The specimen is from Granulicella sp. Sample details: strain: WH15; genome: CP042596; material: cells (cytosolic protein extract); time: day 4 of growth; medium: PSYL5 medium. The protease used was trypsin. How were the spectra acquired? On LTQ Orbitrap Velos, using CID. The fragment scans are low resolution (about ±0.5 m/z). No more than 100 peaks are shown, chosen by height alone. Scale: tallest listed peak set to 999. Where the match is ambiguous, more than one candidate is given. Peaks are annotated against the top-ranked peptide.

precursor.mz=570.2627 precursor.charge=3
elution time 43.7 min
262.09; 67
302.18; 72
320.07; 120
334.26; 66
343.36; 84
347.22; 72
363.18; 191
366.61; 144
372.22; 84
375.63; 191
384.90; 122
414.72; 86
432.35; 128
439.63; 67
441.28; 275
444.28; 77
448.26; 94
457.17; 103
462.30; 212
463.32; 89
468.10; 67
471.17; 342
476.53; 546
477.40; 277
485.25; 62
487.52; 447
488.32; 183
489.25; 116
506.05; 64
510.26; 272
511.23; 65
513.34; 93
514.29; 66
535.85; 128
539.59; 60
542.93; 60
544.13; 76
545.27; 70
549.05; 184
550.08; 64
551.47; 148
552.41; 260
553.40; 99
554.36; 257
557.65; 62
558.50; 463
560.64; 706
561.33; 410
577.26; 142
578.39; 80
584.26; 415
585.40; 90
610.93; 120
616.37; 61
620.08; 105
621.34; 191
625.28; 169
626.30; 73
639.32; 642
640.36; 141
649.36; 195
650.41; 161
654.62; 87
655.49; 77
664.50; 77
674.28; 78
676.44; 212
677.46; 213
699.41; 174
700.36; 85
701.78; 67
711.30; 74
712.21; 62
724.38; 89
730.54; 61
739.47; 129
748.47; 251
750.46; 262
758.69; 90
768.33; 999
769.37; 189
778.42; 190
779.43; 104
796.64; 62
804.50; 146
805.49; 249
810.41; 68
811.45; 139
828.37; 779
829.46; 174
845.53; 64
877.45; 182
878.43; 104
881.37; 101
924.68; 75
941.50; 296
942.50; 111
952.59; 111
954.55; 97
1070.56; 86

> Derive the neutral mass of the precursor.
1707.766 Da, obtained as 3 × (m/z − 1.00728).

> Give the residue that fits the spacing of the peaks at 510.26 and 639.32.
Gap of 129.06 observed, consistent with residue mass 129.04 for glutamate (E).

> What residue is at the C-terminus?
R = arginine.

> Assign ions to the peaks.
262.09  y2
363.18  y3
414.72  b7^2+
441.28  y7^2+
471.17  b4 or b8^2+
510.26  y4
511.23  y4 isotope
535.85  b9^2+
584.26  b5
585.40  b5 isotope
620.08  y10^2+
639.32  y5
640.36  y5 isotope
699.41  b6
700.36  b6 isotope
724.38  b12^2+
748.47  y12^2+
768.33  y6
769.37  y6 isotope
805.49  y13^2+
810.41  b7-H2O
828.37  b7
829.46  b7 isotope
881.37  y7
941.50  b8
942.50  b8 isotope
1070.56  b9

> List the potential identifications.
VNEQIDEIEEM[Oxidation]TSR
Chance of being right: 0.99
Alternatives: none

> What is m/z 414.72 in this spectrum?
m/z 414.72, ion b7^2+, the first 7 residues (VNEQIDE), charge 2+.

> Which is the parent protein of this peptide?
DNA-directed RNA polymerase subunit beta (rpoB, A0A7W8E3P8, Granulicella aggregans), residues 1142 to 1155 (not unique: other genes encoding it, 1).

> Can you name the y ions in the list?
y2, y3, y4, y5, y6, y7, y10, y12 and y13.

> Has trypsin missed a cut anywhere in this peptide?
No site was missed.